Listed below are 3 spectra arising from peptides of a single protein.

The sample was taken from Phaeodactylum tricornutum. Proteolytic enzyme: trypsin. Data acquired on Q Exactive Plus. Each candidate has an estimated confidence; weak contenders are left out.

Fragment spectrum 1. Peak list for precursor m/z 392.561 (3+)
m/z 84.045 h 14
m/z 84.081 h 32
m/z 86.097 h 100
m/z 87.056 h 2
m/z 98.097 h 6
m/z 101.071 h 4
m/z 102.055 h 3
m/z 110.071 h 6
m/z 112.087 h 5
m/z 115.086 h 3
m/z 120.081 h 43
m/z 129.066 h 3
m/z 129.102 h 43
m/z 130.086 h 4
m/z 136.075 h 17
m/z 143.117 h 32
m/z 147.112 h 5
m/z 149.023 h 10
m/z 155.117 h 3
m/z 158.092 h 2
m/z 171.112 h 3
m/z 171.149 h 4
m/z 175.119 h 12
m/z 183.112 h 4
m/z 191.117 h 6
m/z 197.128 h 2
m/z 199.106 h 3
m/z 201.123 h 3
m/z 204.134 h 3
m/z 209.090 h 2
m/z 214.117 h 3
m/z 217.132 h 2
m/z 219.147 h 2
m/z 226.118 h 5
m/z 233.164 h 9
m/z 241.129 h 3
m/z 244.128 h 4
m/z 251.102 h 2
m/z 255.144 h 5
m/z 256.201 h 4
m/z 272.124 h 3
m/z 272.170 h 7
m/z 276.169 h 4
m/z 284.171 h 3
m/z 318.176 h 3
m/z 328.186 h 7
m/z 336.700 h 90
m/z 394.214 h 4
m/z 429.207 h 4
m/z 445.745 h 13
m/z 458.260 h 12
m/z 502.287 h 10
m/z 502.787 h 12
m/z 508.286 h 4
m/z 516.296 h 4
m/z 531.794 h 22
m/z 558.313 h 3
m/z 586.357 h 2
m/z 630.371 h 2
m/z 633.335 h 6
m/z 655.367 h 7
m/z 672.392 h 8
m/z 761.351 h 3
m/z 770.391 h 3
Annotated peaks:
mz,ion
175.119,y1
272.170,y2
672.392,y5
336.700,y5++
394.214,y6++
458.260,y7++
531.794,y8++
158.092,y1-NH3
255.144,y2-NH3
558.313,y4-NH3
655.367,y5-NH3
328.186,y5-NH3++
770.391,y6-NH3
244.128,b4-NH3++
233.164,a2
276.169,int. FK
84.081,imm K-NH3
86.097,imm L/I
112.087,imm R-NH3
120.081,imm F
Proposed peptide: IFKDPFRPR, very high, 99%

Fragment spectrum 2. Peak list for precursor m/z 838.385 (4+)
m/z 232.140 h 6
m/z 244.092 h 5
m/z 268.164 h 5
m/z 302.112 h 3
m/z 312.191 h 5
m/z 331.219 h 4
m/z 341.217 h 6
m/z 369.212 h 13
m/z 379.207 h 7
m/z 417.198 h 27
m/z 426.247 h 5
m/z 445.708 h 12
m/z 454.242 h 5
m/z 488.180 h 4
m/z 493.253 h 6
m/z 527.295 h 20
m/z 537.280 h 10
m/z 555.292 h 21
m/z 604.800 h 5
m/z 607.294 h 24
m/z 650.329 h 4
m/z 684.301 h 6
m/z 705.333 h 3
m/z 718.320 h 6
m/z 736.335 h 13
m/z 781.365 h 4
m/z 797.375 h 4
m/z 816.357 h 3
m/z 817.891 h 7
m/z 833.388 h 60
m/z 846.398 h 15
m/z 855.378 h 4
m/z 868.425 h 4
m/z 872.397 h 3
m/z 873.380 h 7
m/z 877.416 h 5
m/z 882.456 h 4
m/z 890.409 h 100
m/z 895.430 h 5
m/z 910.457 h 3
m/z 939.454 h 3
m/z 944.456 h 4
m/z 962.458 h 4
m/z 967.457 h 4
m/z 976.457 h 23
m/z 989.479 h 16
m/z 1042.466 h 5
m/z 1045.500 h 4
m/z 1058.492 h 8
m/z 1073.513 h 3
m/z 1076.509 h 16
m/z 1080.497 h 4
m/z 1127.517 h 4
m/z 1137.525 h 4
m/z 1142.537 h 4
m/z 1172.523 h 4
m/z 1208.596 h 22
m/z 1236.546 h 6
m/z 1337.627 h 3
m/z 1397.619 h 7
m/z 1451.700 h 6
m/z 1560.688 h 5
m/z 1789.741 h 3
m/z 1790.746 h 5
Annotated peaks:
mz,ion
232.140,y2
379.207,y3
493.253,y4
607.294,y5
736.335,y6
833.388,y7
417.198,y7++
890.409,y8
445.708,y8++
989.479,y9
1076.509,y10
1236.546,y11
312.191,b3
369.212,b4
555.292,b5
895.430,b9
1042.466,b10
705.333,b13++
817.891,b15++
846.398,b16++
976.457,b18++
718.320,y6-H2O
816.357,y7-NH3
872.397,y8-H2O
873.380,y8-NH3
1058.492,y10-H2O
537.280,b5-H2O
877.416,b9-H2O
967.457,b18-H2O++
1172.523,b21-H2O++
341.217,a4
527.295,a5
244.092,int. EN
268.164,int. PLG
454.242,int. PLGW
488.180,int. PEGGM[Oxidation]
Proposed peptide: TPLGWPEGGM[Oxidation]PNRPQGPYYC[Carbamidomethyl]SVGPENNFGR, very high, 99%

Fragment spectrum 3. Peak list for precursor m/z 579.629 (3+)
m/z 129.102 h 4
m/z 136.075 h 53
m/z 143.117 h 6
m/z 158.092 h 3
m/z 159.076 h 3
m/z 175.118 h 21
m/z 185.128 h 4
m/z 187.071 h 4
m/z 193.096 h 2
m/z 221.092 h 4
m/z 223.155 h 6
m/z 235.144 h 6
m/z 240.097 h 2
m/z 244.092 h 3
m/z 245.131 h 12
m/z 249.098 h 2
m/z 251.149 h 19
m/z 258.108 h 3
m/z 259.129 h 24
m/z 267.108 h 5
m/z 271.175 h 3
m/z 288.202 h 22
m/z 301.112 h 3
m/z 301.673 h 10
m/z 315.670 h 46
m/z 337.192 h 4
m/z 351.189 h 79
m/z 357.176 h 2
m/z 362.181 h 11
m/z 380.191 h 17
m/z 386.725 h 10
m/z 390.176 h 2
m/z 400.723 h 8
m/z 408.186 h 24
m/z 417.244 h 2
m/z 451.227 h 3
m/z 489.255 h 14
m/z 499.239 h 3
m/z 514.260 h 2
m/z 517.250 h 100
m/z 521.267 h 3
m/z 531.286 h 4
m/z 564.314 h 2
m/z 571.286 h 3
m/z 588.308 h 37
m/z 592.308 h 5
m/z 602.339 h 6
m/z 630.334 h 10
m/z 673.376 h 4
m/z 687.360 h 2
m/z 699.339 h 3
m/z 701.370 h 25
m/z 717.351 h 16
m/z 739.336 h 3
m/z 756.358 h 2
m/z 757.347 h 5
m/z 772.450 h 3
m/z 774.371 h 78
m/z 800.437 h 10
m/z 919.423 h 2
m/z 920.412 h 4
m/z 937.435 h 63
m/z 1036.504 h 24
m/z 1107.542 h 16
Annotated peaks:
mz,ion
175.118,y1
288.202,y2
417.244,y3
531.286,y4
588.308,y5
717.351,y6
774.371,y7
937.435,y8
1036.504,y9
1107.542,y10
251.149,b2
380.191,b3
517.250,b4
259.129,b4++
630.334,b5
315.670,b5++
701.370,b6
351.189,b6++
800.437,b7
400.723,b7++
158.092,y1-NH3
271.175,y2-NH3
514.260,y4-NH3
571.286,y5-NH3
699.339,y6-H2O
756.358,y7-H2O
757.347,y7-NH3
919.423,y8-H2O
920.412,y8-NH3
362.181,b3-H2O
499.239,b4-H2O
223.155,a2
489.255,a4
602.339,a5
673.376,a6
159.076,int. GE-CO
185.128,int. IA
187.071,int. GE
193.096,int. YG-CO
221.092,int. YG
244.092,int. NE
249.098,int. EH-H2O
267.108,int. EH
301.112,int. EGN
357.176,int. NEL
451.227,int. EHIA
136.075,imm Y
Proposed peptide: HLEHIAVYGEGNELR, very high, 99%

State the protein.
Glutamine synthetase (PTTT1_LOCUS15412, A0A8J9X178).

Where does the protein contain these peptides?
IFKDPFRPR (34-42), TPLGWPEGGMPNRPQGPYYCSVGPENNFGR (100-129), HLEHIAVYGEGNELR (238-252).

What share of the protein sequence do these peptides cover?
covered=54; length=329 residues; coverage=16%